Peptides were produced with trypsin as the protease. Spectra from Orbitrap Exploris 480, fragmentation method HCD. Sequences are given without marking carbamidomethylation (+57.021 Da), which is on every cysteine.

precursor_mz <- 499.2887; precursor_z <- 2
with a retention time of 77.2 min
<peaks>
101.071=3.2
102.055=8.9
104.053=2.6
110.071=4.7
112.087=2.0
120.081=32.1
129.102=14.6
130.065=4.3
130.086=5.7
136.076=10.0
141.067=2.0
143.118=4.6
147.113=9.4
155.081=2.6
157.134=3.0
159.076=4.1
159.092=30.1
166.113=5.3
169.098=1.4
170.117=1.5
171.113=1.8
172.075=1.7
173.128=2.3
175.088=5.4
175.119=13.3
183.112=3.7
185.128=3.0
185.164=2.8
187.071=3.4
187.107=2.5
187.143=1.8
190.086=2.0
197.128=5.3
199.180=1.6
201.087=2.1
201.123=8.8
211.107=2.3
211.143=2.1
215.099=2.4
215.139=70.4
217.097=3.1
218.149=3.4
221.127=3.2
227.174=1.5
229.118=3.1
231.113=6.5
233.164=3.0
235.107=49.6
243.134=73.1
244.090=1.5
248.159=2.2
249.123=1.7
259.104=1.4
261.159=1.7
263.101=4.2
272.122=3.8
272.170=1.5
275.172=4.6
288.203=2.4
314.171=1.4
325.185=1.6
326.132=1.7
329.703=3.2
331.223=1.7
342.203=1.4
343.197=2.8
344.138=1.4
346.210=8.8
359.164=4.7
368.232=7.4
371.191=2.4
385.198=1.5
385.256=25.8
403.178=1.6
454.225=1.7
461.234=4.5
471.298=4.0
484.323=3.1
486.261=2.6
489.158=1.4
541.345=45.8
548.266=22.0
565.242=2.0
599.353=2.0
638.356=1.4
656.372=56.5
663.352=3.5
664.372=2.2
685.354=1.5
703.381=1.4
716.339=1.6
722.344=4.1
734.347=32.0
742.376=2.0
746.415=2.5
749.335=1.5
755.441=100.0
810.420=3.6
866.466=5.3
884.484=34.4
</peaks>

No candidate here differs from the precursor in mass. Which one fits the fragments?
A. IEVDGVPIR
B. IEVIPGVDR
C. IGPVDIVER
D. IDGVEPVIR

A (IEVDGVPIR).

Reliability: confident, 99%
Ions assigned:
102.055 immonium E
112.087 immonium R-NH3
175.119 y1
197.128 internal VP
201.123 internal EV-CO
211.107 internal EV-H2O
211.143 internal PI
215.139 a2
229.118 internal EV
243.134 b2
272.122 internal VDG
288.203 y2
342.203 b3
368.232 y3-NH3
371.191 internal VDGV
385.256 y3
484.323 y4
541.345 y5
638.356 y6-H2O
656.372 y6
755.441 y7
866.466 y8-H2O
884.484 y8